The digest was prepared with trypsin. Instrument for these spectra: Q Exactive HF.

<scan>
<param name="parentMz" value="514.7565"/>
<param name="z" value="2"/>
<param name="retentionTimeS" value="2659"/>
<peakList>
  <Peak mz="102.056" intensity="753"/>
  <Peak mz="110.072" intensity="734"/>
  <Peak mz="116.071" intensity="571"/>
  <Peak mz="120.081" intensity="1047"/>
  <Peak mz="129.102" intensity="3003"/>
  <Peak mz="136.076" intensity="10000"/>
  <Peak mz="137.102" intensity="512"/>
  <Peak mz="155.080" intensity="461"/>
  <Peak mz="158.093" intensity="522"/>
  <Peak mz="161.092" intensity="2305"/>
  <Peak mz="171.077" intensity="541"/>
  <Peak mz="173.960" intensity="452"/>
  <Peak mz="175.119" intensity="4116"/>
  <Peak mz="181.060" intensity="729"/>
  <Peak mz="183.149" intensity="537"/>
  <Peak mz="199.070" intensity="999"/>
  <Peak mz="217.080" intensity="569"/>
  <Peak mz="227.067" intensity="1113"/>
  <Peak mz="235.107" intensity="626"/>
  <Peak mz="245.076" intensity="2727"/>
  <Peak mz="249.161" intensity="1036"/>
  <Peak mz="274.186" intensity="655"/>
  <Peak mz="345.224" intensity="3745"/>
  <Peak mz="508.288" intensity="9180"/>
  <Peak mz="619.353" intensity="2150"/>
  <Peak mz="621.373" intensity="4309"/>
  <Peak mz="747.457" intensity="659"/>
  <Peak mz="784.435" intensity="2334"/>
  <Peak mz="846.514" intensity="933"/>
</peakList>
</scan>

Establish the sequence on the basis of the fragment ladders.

The precursor appears at m/z 514.7565 with charge 2+; its neutral mass is 1027.498 Da.

y-ion series, C-terminus onward, starting at 19.018 (water plus a proton):
y1 175.119: +156.101 = R
y2 274.186: +99.067 = V
y3 345.224: +71.038 = A
y4 508.288: +163.064 = Y
y5 621.373: +113.085 = L/I
y6 784.435: +163.062 = Y
From the end of the y ladder to the whole peptide (MH+): 244.07 = a gap that fits D + E, or M(+15.99) + P (order open)

Sequence with mass gaps: <244.07>YLYAVR. Any L could be I.

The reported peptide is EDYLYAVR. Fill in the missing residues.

ED accounts for the 244.07 gap (calc. 244.070).
Whole peptide: calculated 1027.497 Da, measured 1027.498.

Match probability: 99%
Peak identities:
| m/z | ion |
|---|---|
| 136.076 | Y immonium |
| 508.288 | y4 |
| 621.373 | y5 |
| 175.119 | y1 |
| 345.224 | y3 |
| 245.076 | b2 |
| 784.435 | y6 |
| 227.067 | b2-H2O |
| 102.056 | a1 |
| 274.186 | y2 |
| 235.107 | int(YA) |
| 217.080 | a2 |
| 158.093 | y1-NH3 |